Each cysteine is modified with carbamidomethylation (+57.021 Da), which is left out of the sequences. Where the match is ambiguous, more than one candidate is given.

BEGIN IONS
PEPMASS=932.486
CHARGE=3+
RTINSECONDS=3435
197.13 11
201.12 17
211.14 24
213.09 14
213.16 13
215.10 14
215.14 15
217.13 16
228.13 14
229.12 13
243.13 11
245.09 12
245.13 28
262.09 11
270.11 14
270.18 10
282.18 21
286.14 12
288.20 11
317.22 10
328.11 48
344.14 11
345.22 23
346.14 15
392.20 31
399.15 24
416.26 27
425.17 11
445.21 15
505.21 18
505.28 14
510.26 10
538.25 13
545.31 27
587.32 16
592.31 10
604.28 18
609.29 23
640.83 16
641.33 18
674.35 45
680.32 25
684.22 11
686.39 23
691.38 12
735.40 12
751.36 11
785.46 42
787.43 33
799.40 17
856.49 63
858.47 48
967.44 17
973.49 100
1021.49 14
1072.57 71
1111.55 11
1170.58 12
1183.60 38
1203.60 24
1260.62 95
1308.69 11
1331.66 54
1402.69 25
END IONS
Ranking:
- KIDMVVVAPDDPLAAGMVDALEEAGIR | 99%
Modified residues: none | Theoretical neutral mass: 2794.4245 Da | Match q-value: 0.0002 | From protein: Phosphoribosylamine--glycine ligase (purD, A3DEU8) | Position in protein: 62-88 | Neutral mass: 2794.436 Da | Order taken from the database: K1-V5, P9-D11, I26-R27
Peaks accounted for: {"y9+": 973.49, "y12+": 1260.62, "y10+": 1072.57, "b8+": 856.49, "y13+": 1331.66, "y8+": 858.47, "int(PDD)": 328.11, "y6+": 674.35, "b7+": 785.46, "b11+": 1183.60, "y7+": 787.43, "y5+": 545.31, "y4+": 416.26, "y14+": 1402.69, "y11+": 1203.60, "int(APDD)": 399.15, "int(PL)": 211.14, "int(PDDPLA)": 609.29, "y3+": 345.22, "b6+": 686.39, "int(PLA)": 282.18, "b12++ isotope": 641.33, "int(ID-CO)": 201.12, "b5+": 587.32, "b12++": 640.83, "int(DMVV)": 445.21, "int(DMV)": 346.14, "int(LE-CO)": 215.14, "int(PD)": 213.09, "int(VD)": 215.10, "int(ID)": 229.12, "int(PDDPL)": 538.25, "int(VDA)": 286.14, "y2+": 288.20, "int(LE)": 243.13, "int(PDDP)": 425.17, "int(VVA)": 270.18, "b11++": 592.31}

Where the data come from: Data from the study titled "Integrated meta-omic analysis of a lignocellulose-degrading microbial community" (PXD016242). Proteolysis was carried out with trypsin. The instrument was Q Exactive, and the fragmentation method was HCD.